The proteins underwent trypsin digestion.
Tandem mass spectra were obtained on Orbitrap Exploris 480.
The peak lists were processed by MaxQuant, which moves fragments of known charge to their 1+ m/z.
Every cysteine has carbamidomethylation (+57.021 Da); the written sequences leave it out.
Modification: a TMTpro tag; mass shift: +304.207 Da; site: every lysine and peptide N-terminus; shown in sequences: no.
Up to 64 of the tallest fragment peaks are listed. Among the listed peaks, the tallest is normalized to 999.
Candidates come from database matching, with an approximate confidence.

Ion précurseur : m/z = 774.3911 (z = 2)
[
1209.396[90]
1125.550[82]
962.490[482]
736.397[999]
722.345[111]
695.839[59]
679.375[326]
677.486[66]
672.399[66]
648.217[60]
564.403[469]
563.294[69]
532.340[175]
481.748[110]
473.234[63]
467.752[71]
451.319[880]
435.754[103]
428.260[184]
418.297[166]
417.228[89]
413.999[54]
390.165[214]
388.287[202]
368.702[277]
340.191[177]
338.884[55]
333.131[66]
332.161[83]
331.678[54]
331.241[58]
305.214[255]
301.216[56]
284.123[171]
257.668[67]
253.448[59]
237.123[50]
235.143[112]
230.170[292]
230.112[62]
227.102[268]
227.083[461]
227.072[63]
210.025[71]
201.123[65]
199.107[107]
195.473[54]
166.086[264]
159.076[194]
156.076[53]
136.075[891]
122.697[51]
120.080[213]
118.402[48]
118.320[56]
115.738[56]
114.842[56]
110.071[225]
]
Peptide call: LNM[Oxidation]GPEYVSAF (prob. 0.99)
Modified residues: oxidation on M3 | Elemental formula: C64[13C]7H107N13[15N]2O21S | Backbone bonds with an ion: 8 of 10 | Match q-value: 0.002 | Neutral mass: 1546.768 Da | Specificity: one end was not made by the enzyme | Stretches of unproven order: P5-E6, V8-S9
Annotated peaks:
120.080 → Imm-F
136.075 → Imm-Y
166.086 → y1
237.123 → y2
284.123 → internal GPE
305.214 → cleaved tag
390.165 → internal PEY
418.297 → b1
532.340 → b2
672.399 → b4-CH4SO
679.375 → b3
736.397 → b4
962.490 → b6
1125.550 → b7